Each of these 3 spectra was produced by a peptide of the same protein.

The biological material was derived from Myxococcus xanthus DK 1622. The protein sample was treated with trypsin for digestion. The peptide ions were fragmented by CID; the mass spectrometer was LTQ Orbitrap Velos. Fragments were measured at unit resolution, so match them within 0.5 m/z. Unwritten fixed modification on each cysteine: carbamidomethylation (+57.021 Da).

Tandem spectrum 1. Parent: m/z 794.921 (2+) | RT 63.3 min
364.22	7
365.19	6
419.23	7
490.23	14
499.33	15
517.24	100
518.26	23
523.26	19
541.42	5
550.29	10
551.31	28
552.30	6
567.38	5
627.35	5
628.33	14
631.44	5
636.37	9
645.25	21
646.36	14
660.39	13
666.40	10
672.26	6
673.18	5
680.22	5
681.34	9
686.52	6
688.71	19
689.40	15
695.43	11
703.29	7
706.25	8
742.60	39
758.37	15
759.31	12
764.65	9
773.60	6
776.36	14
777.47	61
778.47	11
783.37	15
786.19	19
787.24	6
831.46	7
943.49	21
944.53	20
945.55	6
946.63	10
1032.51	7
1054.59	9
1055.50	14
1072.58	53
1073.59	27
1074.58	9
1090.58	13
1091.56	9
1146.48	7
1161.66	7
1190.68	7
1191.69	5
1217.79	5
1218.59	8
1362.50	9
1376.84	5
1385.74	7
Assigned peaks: 517.24 y5 | 1072.58 b11 | 1073.59 b11+i | 518.26 y5+i | 943.49 y9 | 645.25 y6 | 944.53 b10 | 786.19 p-H2O²⁺ | 758.37 y7 | 499.33 b6 | 646.36 b7 | 1055.50 b11-NH3 | 628.33 b7-H2O or y6-NH3 | 1090.58 y10 | 1054.59 b11-H2O | 1091.56 y10+i | 1218.59 y12 | 703.29 b8 | 1161.66 y11 | 831.46 b9 | 1385.74 b14 | 945.55 b10+i | 627.35 y6-H2O
Proposed sequence: LVTGGAFGQLQPSEGK - 0.99

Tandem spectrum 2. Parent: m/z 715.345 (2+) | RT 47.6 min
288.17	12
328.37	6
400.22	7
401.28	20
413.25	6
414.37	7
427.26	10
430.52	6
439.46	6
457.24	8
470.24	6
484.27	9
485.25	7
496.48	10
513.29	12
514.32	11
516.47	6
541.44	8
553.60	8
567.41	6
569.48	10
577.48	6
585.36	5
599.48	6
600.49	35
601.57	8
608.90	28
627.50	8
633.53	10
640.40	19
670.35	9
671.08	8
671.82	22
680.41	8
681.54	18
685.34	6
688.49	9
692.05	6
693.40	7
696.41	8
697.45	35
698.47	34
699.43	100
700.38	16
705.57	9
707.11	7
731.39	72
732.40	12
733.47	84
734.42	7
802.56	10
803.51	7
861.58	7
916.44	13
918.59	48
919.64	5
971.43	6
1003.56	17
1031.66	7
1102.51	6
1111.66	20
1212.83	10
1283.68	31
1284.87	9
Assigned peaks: 699.43 b8 | 731.39 y7 | 1283.68 b14 | 1111.66 b12 | 1003.56 y11 | 700.38 b8+i | 916.44 y10 | 732.40 y7+i | 514.32 b5 | 802.56 y8 | 496.48 b5-H2O | 427.26 b4 | 1284.87 b14+i | 1102.51 y12 | 328.37 b3
Proposed sequence: VVEVSGGAPDAETAQ - 0.99

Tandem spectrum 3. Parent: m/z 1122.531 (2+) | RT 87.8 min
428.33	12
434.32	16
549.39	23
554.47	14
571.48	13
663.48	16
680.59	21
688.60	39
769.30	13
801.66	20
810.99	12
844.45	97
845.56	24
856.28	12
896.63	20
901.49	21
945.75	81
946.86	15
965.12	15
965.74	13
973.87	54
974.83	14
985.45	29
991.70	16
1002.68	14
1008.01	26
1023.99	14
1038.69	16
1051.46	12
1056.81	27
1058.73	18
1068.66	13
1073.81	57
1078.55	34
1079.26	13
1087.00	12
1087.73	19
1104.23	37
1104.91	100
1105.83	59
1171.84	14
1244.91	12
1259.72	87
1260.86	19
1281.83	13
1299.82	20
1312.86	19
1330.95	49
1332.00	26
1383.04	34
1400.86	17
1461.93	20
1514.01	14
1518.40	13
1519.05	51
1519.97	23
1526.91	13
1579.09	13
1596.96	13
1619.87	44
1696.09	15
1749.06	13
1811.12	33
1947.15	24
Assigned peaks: 844.45 y7 | 1259.72 y10 | 945.75 y8 | 1073.81 y9 | 1519.05 y13 | 1330.95 y11 | 1619.87 y14 | 1811.12 b17 | 985.45 b10 | 1056.81 y9-NH3 | 1332.00 y11+i | 1947.15 y17 | 845.56 y7+i | 1519.97 y13+i | 549.39 y4 | 1461.93 y12 | 896.63 b9-H2O | 1299.82 b12 | 1312.86 y11-H2O | 1260.86 y10+i | 1400.86 b13 | 434.32 y3 | 1038.69 y18²⁺ | 1696.09 b16 | 946.86 y8+i | 1171.84 b11 | 1749.06 y15 | 1281.83 b12-H2O | 1596.96 b15
Proposed sequence: APEPTETGMAWQTPVVDWTK - 0.99

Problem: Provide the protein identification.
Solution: 5'-nucleotidase family protein (MXAN_2470, Q1D9I3).

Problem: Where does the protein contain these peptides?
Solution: LVTGGAFGQLQPSEGK (56-71), VVEVSGGAPDAETAQ (319-333), APEPTETGMAWQTPVVDWTK (479-498).

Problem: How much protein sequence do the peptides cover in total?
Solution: 10% (51 of 513 residues).